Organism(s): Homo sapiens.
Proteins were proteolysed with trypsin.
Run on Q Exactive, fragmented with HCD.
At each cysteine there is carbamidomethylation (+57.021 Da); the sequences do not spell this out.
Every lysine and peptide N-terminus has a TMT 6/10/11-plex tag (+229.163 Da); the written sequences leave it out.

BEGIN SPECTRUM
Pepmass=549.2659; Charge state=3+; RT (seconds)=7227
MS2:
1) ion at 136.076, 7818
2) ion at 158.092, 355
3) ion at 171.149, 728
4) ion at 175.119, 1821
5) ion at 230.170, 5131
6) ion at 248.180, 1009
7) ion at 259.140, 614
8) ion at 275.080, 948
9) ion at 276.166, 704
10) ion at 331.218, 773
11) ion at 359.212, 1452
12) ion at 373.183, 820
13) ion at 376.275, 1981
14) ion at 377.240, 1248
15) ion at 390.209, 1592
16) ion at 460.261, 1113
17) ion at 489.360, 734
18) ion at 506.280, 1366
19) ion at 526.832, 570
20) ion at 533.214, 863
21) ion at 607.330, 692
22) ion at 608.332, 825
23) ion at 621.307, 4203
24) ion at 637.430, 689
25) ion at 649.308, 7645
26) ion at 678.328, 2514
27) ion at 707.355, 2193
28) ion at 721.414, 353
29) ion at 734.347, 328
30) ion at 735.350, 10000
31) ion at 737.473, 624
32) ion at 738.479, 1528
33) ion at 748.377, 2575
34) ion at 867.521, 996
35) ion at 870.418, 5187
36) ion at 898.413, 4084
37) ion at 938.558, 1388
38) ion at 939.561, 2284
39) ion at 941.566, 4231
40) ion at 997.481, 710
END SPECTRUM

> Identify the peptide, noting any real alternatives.
FEDGGYVVCNTR, firm

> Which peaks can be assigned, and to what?
y1 175.119 | y2 276.166 | y3 390.209 | y5 649.308 | y6 748.377 | b1 377.240 | b2 506.280 | b3 621.307 | b4 678.328 | b5 735.350 | b6 898.413 | b7 997.481 | y1-17 158.092 | y2-17 259.140 | y3-17 373.183 | y4-17 533.214 | a5 707.355 | a6 870.418 | CN internal 275.080 | imm(Y) 136.076 | cleaved tag 230.170

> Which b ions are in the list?
b1, b2, b3, b4, b5, b6 and b7.

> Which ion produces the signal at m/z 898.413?
The signal at m/z 898.413 is annotated b6: the first 6 residues (FEDGGY), charge 1+.

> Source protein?
Galectin-9B (LGALS9B, Q3B8N2), residues 66 to 77 (other genes whose proteins hold it: 2).